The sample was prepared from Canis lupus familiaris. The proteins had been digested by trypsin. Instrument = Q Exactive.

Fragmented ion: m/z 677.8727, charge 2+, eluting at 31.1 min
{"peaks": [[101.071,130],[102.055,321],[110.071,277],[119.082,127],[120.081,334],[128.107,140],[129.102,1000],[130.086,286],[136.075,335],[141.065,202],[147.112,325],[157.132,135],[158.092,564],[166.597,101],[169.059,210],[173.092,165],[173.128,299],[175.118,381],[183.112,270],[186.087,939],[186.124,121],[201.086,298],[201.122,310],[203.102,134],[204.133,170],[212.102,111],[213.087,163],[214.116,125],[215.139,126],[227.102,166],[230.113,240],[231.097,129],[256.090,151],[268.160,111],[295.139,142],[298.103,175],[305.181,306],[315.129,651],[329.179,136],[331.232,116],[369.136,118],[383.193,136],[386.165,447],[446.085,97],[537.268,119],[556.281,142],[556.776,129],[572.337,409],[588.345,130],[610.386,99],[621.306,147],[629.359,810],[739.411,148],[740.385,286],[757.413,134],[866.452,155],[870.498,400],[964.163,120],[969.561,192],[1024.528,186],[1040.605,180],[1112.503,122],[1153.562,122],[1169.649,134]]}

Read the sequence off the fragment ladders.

For precursor m/z 677.8727 and charge 2+: neutral mass 1353.731 Da.

In the y series, reading runs from the C-terminus and begins at water plus a proton (19.018):
y1 147.112: +128.094 = K
y2 204.133: +57.021 = G
y3 305.181: +101.048 = T
y? 572.337: +267.156 = a gap of unknown composition
y? 629.359: +57.022 = G
y? 757.413: +128.054 = Q
y? 870.498: +113.085 = L/I
y? 969.561: +99.063 = V
y? 1040.605: +71.044 = A
y? 1169.649: +129.044 = E
Last y ion to MH+: 185.09 = a gap (could be A + N, or G + Q, in either order)

b series from the N-terminal end, starting value H+ (1.007):
b2 186.087: +185.080 = a gap (could be A + N, or G + Q, in either order)
b3 315.129: +129.042 = E
b4 386.165: +71.036 = A

These steps get as far as [185.080 Da]EAVLQG[267.156 Da]TGK, leaving the gaps open. Each L may be isoleucine.

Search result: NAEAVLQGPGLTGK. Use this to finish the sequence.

185.080 = NA (calculated 185.080)
267.156 = PGL (calculated 267.158)
Calculated mass 1353.725 Da; observed 1353.731 Da.

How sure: secure, 99%
Annotation: y1 147.112, y2 204.133, y3 305.181, y6 572.337, y7 629.359, y8 757.413, y9 870.498, y10 969.561, y11 1040.605, y12 1169.649, b2 186.087, b3 315.129, b4 386.165, y1-H2O 129.102, y1-NH3 130.086, y2-H2O 186.124, y8-H2O 739.411, y8-NH3 740.385, b2-NH3 169.059, b3-NH3 298.103, b4-NH3 369.136, a2 158.092, internal-AE-CO 173.092, internal-AE 201.086, internal-GPG 212.102, internal-LT 215.139, internal-GLTG 329.179, Q immonium 101.071, E immonium 102.055